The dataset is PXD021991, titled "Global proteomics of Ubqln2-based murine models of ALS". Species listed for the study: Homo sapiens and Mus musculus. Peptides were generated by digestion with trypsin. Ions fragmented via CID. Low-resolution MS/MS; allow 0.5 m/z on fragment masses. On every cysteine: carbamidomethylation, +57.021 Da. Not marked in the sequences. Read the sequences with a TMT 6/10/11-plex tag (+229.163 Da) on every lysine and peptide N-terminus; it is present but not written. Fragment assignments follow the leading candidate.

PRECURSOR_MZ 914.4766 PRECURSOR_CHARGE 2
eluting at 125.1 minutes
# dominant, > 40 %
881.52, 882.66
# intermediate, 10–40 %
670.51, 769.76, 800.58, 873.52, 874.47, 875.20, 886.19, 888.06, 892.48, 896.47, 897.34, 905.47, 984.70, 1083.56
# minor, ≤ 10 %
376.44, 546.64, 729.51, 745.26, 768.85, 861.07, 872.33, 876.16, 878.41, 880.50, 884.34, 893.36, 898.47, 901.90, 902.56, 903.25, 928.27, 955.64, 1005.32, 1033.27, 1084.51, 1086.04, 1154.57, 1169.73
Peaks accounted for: b4 (729.51); y7 (745.26); b5 (800.58); b6-NH3 (896.47); parent-H2O++ (905.47); b8 (1083.56); b8 isotope (1084.51); b9 (1154.57)
Shortlist: {"EIQEAIAVANATTMH": "90%"}
Formula: C75[13C]4H131N20[15N]O26S
Calculated mass: 1826.9399 Da
Precursor mass error: -0.7 ppm
Intensity explained: 19%
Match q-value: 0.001
Source protein: Transcriptional regulator QRICH1 (Qrich1, Q3UA37)
Residues: 763-777
Precursor neutral mass: 1826.939 Da
Order taken from the database: E1-E4, I6-V8, N10-H15